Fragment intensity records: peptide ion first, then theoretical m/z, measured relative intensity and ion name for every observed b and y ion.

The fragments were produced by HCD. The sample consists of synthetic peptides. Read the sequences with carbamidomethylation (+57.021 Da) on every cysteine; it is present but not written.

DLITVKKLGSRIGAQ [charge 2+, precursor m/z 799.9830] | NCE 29
147.076 (16) y(1); 218.114 (3) y(2)
229.118 (39) b(2); 275.135 (2) y(3)
342.202 (29) b(3); 388.219 (6) y(4)
443.250 (45) b(4); 465.280 (4) y(9)²⁺
529.327 (27) y(10)²⁺; 542.318 (10) b(5)
544.320 (6) y(5); 578.862 (17) y(11)²⁺
606.377 (9) b(11)²⁺; 629.385 (57) y(12)²⁺
631.352 (13) y(6); 662.919 (17) b(12)²⁺
685.928 (32) y(13)²⁺; 688.374 (87) y(7)
691.430 (8) b(13)²⁺; 726.948 (27) b(14)²⁺
742.470 (31) y(14)²⁺; 798.508 (31) b(7)
801.458 (100) y(8); 911.592 (30) b(8)
929.553 (99) y(9); 968.614 (5) b(9)
1055.646 (2) b(10); 1057.648 (82) y(10)
1156.716 (25) y(11); 1211.747 (4) b(11)
1257.764 (33) y(12); 1370.848 (4) y(13)
1452.890 (1) b(14)

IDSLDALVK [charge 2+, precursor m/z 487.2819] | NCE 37
147.113 (47) y(1); 229.118 (89) b(2)
246.181 (72) y(2); 273.168 (1) y(5)²⁺
316.150 (77) b(3); 359.265 (42) y(3)
429.234 (2) b(4); 430.302 (59) y(4)
544.261 (2) b(5); 545.329 (49) y(5)
615.298 (42) b(6); 658.413 (16) y(6)
745.445 (86) y(7); 860.472 (100) y(8)

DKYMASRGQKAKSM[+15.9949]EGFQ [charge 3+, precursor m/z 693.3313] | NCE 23
147.076 (98) y(1); 244.129 (35) b(2)
294.145 (7) y(2); 407.193 (11) b(3)
538.233 (10) b(4); 735.362 (15) y(13)²⁺
770.880 (17) y(14)²⁺; 836.401 (45) y(15)²⁺
864.414 (9) b(15)²⁺; 892.925 (14) b(16)²⁺
909.425 (8) b(8); 917.932 (100) y(16)²⁺
966.459 (73) b(17)²⁺; 1041.503 (10) y(9)